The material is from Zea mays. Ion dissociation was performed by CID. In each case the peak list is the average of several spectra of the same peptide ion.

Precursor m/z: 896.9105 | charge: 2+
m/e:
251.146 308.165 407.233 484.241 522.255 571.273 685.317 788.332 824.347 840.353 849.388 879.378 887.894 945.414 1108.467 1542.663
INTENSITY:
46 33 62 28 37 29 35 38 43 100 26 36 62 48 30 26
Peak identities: y4 (484.24), y5 (571.27), y9 (945.41), y10 (1108.47), y14 (1542.66), y15++ (840.35), b2 (251.15), b3 (308.17), b4 (407.23), b5 (522.26), b6 (685.32), b14++ (788.33), prec-H2O++ (887.89)
Call: IHGVDYYGTSESHEAK 99%
Formula: C78H113N21O28; Share of listed intensity explained: 84%